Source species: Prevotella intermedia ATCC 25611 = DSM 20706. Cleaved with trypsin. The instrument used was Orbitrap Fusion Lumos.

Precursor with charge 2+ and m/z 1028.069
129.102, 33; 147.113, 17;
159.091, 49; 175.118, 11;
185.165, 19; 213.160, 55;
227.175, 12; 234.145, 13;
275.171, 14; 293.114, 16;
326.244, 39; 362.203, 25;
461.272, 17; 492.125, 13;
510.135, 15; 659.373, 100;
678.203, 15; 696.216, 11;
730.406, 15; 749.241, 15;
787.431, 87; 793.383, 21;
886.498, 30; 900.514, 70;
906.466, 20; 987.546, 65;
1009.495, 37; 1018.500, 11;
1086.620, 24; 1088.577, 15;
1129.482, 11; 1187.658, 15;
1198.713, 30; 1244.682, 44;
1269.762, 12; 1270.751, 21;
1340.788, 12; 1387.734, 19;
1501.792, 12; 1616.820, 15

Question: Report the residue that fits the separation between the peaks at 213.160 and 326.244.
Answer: Spacing 113.084 -> leucine or isoleucine (L/I), residue mass 113.084.

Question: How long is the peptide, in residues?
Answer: 21 residues in total.

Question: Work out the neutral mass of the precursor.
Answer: Mass (neutral) 2054.123 Da, computed as (m/z − 1.00728) × 2.

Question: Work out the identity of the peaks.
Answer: y_1+ (147.113) | y_3+ (275.171) | y_4+ (362.203) | y_5+ (461.272) | y_7+ (659.373) | y_8+ (730.406) | y_9+ (787.431) | y_10+ (886.498) | y_11+ (987.546) | y_12+ (1086.620) | y_13+ (1187.658) | y_14+ (1244.682) | y_15+ (1387.734) | y_16+ (1501.792) | y_17+ (1616.820) | b_2+ (213.160) | b_3+ (326.244) | y_1-H2O+ (129.102) | a_2+ (185.165) | int. LL (227.175)

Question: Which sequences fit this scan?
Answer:
1) VLLLDNE(me)GTVTVGAPTVSGAK 90%

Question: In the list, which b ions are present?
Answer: b2 and b3.

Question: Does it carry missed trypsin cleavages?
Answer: No missed sites.

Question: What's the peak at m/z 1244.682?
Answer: Peak m/z 1244.682 -> y_14+: the last 14 residues (GTVTVGAPTVSGAK), charge 1+.